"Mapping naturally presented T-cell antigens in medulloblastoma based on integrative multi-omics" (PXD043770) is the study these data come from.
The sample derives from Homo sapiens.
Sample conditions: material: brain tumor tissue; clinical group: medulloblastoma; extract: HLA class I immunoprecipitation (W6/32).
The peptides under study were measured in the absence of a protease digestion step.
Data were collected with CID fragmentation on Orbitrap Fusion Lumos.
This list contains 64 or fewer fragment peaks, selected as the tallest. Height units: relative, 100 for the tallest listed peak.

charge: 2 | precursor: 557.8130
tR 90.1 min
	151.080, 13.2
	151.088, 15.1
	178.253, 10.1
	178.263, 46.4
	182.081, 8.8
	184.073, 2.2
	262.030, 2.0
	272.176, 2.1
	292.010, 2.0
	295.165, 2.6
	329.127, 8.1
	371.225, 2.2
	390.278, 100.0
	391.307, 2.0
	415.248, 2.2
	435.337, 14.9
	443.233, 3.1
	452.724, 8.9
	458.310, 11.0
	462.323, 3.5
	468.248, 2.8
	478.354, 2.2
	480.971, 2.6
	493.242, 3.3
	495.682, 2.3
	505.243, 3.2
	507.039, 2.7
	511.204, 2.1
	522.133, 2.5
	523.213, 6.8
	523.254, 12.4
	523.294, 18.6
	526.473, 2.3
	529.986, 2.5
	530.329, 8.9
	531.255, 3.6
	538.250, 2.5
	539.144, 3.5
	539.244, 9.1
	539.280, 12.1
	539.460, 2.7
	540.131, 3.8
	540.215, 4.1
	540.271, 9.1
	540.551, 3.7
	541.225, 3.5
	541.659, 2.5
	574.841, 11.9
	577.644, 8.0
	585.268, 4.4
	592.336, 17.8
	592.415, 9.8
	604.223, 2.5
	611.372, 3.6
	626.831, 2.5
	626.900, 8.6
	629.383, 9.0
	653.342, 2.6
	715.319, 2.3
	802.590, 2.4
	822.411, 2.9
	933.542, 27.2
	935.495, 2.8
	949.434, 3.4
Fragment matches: y1 +Y = 182.081; y2 +I = 295.165; y5 +PSL = 592.336; b4 = 523.294; b8 = 933.542
Hits:
1. VFIYPSLIY - moderate
Observed mass: 1113.611 Da